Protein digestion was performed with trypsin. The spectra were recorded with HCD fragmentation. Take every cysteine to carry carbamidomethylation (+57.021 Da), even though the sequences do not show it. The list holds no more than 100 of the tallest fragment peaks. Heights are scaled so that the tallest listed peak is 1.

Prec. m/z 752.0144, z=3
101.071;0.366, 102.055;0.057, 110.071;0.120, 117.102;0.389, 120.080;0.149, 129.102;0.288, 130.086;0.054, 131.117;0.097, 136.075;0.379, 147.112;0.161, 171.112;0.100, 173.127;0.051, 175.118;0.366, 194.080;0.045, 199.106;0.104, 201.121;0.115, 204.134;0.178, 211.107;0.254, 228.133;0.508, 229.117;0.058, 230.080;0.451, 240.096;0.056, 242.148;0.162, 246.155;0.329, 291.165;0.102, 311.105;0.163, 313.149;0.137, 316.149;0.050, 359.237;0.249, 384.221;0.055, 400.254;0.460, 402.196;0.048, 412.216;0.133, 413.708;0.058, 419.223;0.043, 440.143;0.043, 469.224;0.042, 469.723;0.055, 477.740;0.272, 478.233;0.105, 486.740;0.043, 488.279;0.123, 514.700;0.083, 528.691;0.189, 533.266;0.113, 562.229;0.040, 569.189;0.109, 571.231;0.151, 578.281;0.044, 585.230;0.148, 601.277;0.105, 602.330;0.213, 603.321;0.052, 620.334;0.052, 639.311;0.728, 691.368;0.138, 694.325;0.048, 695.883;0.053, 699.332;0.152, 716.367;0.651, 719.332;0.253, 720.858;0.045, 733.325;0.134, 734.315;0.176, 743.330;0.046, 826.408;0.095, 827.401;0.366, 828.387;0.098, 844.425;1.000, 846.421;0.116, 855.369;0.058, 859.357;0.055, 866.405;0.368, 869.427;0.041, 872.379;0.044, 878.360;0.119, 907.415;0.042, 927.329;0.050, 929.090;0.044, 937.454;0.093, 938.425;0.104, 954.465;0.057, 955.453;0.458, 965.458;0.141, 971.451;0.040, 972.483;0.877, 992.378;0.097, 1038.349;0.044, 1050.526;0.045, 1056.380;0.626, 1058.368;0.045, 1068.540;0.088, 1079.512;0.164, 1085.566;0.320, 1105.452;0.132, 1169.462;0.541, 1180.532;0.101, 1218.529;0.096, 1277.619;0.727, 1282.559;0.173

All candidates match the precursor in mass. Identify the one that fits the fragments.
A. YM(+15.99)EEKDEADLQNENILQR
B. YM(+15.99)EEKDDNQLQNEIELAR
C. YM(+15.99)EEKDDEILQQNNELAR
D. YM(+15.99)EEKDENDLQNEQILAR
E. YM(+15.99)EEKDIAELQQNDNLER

YM(+15.99)EEKDDEILQQNNELAR, listed as C.

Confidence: near certain, 99%
Fragment annotation:
844.425: y7
972.483: y8
716.367: y6
1056.380: b8
1169.462: b9
955.453: y8-NH3
136.075: Y immonium
101.071: Q immonium
827.401: y7-NH3
175.118: y1
246.155: y2
1085.566: y9
477.740: y8-H2O²⁺
359.237: y3
602.330: y5
528.691: b8²⁺
1282.559: b10
311.105: b2
242.148: LQ internal
699.332: y6-NH3
585.230: b9²⁺
488.279: y4
569.189: b4
478.233: y8-NH3²⁺
992.378: b8-CH4SO
826.408: y7-H2O
1068.540: y9-NH3
413.708: y7-H2O²⁺
954.465: y8-H2O
102.055: E immonium
927.329: b7
440.143: b3
486.740: y8²⁺